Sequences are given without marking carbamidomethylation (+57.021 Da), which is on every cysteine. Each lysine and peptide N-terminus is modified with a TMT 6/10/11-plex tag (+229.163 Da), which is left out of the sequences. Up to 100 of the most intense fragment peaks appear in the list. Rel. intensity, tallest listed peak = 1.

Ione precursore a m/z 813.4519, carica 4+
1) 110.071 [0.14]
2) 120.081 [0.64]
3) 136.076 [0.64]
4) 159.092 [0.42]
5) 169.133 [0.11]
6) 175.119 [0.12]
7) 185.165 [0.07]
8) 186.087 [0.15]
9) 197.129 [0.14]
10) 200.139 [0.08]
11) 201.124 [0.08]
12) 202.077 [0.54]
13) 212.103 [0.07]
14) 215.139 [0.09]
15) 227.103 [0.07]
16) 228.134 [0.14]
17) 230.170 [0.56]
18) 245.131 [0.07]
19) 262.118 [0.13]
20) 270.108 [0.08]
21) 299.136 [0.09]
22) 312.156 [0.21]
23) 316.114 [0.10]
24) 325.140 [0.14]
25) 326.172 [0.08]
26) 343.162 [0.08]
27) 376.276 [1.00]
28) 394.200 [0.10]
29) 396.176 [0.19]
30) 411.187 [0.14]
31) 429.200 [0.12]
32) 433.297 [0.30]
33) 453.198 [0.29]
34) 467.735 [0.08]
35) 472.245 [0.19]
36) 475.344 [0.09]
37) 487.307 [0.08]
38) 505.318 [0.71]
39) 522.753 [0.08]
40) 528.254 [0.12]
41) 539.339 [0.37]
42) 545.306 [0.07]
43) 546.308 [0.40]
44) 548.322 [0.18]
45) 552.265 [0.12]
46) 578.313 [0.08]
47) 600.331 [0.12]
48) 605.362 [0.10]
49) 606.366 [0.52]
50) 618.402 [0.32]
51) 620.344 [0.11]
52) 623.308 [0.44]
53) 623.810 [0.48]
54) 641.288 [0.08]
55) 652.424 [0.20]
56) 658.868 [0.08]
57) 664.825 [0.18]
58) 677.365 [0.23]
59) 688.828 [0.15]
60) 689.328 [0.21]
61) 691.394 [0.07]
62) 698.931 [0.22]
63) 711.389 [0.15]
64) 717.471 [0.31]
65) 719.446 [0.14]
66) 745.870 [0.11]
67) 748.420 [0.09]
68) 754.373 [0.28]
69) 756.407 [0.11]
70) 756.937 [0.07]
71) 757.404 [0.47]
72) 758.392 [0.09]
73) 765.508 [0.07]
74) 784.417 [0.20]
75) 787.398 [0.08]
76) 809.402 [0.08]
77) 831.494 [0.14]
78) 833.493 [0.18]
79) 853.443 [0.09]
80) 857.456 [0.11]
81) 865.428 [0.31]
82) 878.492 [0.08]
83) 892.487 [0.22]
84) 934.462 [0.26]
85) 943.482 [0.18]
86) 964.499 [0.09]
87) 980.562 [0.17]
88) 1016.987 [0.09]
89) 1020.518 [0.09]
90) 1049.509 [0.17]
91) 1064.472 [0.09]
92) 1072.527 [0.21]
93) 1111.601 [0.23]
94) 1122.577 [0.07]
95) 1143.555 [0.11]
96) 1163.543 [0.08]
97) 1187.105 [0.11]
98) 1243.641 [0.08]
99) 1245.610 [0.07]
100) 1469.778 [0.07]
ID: GYQLGADDYITKPFDTELLLYK [secure]
PTMs: only the fixed ones; Chemical formula: C144[13C]12H239N28[15N]3O43; Intensity explained: 23%; Bond coverage: 11 of 21; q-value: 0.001; Order taken from the database: G1-Q3, A6-D8, Y9-K12, P13-T16
Peak labels: {"376.276": "y1", "539.339": "y2", "652.424": "y3", "765.508": "y4", "578.313": "b3", "691.394": "b4", "748.420": "b5", "1049.509": "b8", "892.487": "b12^2", "1122.577": "b16^2", "1187.105": "b17^2", "1243.641": "b18^2", "120.081": "Imm-F", "136.076": "Imm-Y", "230.170": "whole tag"}

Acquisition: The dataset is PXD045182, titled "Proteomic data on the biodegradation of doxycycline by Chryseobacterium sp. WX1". The material is from Chryseobacterium sp. P567. Conditions of this sample: strain: WX1; material: cells; time: 24 h; medium: doxycycline degradation medium. Digestion: trypsin. Spectra were recorded on Orbitrap Exploris 480 using HCD fragmentation.